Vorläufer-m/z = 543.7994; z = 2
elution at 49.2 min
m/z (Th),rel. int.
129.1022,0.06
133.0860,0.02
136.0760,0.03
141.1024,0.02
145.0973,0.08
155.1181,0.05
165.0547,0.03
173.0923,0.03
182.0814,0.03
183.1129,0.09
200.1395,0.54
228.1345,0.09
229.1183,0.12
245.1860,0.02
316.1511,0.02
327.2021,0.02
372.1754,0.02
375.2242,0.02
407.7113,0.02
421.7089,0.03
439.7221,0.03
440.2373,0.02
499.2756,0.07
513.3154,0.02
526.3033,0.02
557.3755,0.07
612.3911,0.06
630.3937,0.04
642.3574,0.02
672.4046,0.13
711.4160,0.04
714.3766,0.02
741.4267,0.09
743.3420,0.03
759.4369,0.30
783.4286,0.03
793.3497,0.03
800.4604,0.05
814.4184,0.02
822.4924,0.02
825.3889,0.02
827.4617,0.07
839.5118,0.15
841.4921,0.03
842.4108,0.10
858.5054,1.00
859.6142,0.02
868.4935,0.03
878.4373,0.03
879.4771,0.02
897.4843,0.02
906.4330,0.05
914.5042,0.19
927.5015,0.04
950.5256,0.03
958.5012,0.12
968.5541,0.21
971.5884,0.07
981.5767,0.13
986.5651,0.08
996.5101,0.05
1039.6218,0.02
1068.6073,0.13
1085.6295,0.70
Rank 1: TANQDGRVIL - 90%
Intensity explained: 15%; Cleavages seen: 6 of 9; Order not shown by the fragments: T1-A2, G6-R7
Labelled peaks:
145.0973  a_2
173.0923  b_2
245.1860  y_2
372.1754  b_7(2+)
421.7089  b_8(2+)
557.3755  y_5
672.4046  y_6
743.3420  b_7
783.4286  y_7-NH3
800.4604  y_7
814.4184  a_8
825.3889  b_8-NH3
842.4108  b_8
897.4843  y_8-NH3
914.5042  y_8
Probably co-isolated: NIVERVKEV/2 at m/z 543.32, with b_2 228.1345, b_3 327.2021, y_3 375.2242, y_5 630.3937, b_6 711.4160, y_6 759.4369, b_7 839.5118, y_7 858.5054, b_8 968.5541, y_8 971.5884

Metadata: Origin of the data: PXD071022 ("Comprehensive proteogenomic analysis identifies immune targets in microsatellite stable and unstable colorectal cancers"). Taxonomy: Homo sapiens. Enzyme: none (no digestion step). MS used: Orbitrap Ascend.